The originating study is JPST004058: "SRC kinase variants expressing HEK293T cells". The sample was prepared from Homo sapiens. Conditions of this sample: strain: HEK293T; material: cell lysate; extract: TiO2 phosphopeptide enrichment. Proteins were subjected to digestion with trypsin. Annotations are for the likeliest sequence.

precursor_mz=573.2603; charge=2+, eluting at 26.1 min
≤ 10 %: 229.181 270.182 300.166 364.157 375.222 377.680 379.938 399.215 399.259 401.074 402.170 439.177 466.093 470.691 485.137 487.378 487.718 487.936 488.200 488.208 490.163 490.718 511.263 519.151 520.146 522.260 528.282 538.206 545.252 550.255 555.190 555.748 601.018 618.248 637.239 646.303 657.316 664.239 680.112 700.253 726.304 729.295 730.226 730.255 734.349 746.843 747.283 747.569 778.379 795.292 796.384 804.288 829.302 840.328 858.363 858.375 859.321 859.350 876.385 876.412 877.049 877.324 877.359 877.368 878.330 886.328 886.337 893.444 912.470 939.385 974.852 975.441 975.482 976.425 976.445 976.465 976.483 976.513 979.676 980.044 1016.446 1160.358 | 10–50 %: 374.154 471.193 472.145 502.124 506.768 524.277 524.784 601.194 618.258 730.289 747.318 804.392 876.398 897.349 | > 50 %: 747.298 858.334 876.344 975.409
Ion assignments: y3+ +VEK at 375.222, y4+ +Y[Phospho] at 618.258, y5+ +E at 747.298, y5++ at 374.154, y6+ +E at 876.344, y7+ +V at 975.409, y7++ at 488.208, b3+ +GLV at 270.182, y5-H2O+ at 729.295, y6-H2O+ at 858.334, y6-NH3+ at 859.321, parent-H3PO4++ at 524.277, int(EEY[Phospho]) at 502.124, int(VEEY[Phospho]) at 601.194
Proposed peptide: GLVEEY[Phospho]VEK
Match confidence: near certain
Next best: -
Mods: phosphorylation on Y6 | Molecular formula: C48H77N10O20P | Theoretical neutral mass: 1144.5053 Da | Intensity explained: 40% | Bond coverage: 5 of 8 | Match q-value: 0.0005 | Precursor neutral mass: 1144.506 Da | Order not fixed by the main ion series: G1-L2, V7-K9